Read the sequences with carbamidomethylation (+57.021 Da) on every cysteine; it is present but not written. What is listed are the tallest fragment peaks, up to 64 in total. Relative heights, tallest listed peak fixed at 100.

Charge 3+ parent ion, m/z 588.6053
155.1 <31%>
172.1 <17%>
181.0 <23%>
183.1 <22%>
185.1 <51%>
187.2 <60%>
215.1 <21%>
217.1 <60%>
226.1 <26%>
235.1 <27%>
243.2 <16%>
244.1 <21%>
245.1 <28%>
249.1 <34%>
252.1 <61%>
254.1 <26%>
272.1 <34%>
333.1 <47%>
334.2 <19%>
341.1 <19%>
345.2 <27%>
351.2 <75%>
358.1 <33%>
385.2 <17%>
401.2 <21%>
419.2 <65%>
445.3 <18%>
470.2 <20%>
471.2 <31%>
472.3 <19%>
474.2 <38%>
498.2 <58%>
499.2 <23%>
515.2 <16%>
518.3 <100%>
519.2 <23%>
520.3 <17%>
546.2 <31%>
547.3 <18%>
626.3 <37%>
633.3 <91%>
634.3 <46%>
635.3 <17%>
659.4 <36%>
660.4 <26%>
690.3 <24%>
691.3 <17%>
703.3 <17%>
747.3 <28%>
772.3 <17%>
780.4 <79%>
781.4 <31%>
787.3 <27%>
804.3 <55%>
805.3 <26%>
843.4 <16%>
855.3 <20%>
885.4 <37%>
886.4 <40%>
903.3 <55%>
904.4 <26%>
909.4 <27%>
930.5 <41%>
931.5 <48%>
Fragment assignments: y_1 +R[Label:13C(6)15N(4)] at 185.1, y_2 +S at 272.1, y_3 +F at 419.2, y_4 +V at 518.3, y_5 +D at 633.3, y_6 +F at 780.4, y_7 +E at 909.4, b_2 +HN at 252.1, b_3 +V at 351.2, b_4 +F at 498.2, b_5 +Q at 626.3, b_7 +ND at 855.3, b_12^2 at 747.3, y_2-H2O at 254.1, y_3-H2O at 401.2, b_2-NH3 at 235.1, b_3-H2O at 333.1, a_4 at 470.2, b_4 M+1 at 499.2, y_4 M+1 at 519.2, y_5 M+1 at 634.3, y_6 M+1 at 781.4
Top hit: HNVFQNDEFDVFSR[Label:13C(6)15N(4)]
Estimated probability: 0.99
Chemical formula: C72[13C]6H108N18[15N]4O25
Theoretical neutral mass: 1762.7939 Da
Protein match: Activating signal cointegrator 1 complex subunit 2 (ASCC2, Q9H1I8)
Protein positions: 537-550
Species: Homo sapiens
Order not shown by the fragments: H1-N2, N6-D7

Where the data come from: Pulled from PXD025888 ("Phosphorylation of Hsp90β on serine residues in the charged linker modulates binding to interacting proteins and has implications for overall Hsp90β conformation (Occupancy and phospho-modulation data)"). Taxonomy: Homo sapiens. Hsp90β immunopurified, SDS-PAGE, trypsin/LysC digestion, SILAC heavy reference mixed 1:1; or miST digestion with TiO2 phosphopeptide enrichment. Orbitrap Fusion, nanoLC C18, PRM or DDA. MS used: Orbitrap Fusion. The fragment scans are low resolution (about ±0.5 m/z).